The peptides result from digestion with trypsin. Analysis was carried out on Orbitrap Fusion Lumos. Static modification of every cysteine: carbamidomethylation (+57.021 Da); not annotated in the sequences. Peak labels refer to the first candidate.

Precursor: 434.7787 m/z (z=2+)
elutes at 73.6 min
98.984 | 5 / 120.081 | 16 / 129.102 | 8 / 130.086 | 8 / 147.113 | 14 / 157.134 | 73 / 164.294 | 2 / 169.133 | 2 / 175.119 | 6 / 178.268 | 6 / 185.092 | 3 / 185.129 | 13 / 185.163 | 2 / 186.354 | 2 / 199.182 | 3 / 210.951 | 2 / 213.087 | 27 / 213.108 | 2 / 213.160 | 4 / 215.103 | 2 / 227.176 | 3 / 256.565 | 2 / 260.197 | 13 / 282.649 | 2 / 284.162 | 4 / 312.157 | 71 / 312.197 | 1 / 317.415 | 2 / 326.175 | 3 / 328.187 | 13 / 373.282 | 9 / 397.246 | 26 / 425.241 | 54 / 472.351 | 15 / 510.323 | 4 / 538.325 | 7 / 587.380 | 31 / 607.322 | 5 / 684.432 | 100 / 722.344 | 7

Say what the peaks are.
147.113,y1
260.197,y2
373.282,y3
472.351,y4
587.380,y5
684.432,y6
185.129,b2
129.102,y1-H2O
130.086,y1-NH3
157.134,a2
185.092,int(PD-CO)
199.182,int(II-CO)
213.087,int(PD)
213.160,int(VI)
215.103,int(DV)
227.176,int(II)
312.157,int(PDV)
326.175,int(LPD)
328.187,int(DVI)
425.241,int(LPDV)
538.325,int(PDVII)

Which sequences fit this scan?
{"ALPDVIIK": "secure, 99%"}